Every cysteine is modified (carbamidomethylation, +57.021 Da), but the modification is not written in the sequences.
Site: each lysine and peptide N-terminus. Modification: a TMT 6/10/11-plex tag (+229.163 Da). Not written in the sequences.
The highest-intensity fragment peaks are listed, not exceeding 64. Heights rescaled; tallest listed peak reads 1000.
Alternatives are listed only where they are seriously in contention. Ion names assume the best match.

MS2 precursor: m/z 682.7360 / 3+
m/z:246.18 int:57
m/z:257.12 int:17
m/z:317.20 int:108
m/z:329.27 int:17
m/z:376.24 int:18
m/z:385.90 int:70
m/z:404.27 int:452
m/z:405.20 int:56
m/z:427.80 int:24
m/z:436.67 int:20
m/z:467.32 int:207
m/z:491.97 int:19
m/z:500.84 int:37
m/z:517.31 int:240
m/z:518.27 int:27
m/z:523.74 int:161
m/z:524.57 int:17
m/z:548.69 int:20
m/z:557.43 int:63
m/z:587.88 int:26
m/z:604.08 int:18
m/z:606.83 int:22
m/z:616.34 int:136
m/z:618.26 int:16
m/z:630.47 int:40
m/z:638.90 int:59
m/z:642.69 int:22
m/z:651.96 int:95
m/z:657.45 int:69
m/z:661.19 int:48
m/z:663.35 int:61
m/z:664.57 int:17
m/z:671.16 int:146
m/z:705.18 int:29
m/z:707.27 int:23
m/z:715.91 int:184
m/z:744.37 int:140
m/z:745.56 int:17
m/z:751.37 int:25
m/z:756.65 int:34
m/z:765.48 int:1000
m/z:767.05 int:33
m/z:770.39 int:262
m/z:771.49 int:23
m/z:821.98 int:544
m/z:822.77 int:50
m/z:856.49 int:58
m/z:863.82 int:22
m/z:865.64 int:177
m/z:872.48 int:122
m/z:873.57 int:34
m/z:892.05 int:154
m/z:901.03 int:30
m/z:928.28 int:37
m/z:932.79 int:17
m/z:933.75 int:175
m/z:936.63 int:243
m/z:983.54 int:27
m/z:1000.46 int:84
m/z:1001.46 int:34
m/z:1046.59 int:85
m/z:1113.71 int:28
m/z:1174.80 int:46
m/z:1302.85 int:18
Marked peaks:
765.48 → b11++
821.98 → b12++
404.27 → y4+
770.39 → b5+
936.63 → b15++
517.31 → y5+
467.32 → b6++
715.91 → b10++
865.64 → b13++
523.74 → b7++
892.05 → b14-H2O++
744.37 → y7+
616.34 → y6+
872.48 → y8+
317.20 → y3+
651.96 → b9++
1046.59 → b7+
1000.46 → y9+
657.45 → b4+
557.43 → y10++
638.90 → y11++
856.49 → b13-H2O++
246.18 → y2+
405.20 → y4+ iso1
1174.80 → b8+
500.84 → y9++
873.57 → y8+ iso1
1001.46 → y9+ iso1
901.03 → b14++
1113.71 → y10+
518.27 → y5+ iso1
983.54 → y9-NH3+
587.88 → b8++
427.80 → y8-H2O++
771.49 → b5+ iso1
436.67 → y8++
329.27 → b1+
745.56 → y7+ iso1
Ranking:
#1 VQTVIYLQQQVLSAAR - almost certain
Formula: C89[13C]4H157N24[15N]O26
Theoretical neutral mass: 2045.1836 Da
Backbone bonds with an ion: 13 of 15
Protein match: Exosome complex exonuclease RRP44 (PAPYR_4419, A0ABQ8ULG3)
Location: 904-919
Protein's organism: Paratrimastix pyriformis

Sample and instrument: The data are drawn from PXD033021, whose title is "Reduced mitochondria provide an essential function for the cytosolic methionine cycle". Organism of origin: Paratrimastix pyriformis. Recorded for this sample: material: cells; tmt channels: differential centrifugation subcellular fractions (LOPIT). The sample was digested using trypsin. Fragmentation by CID; spectra measured on Orbitrap Fusion. Expect fragment mass errors of up to 0.5 m/z.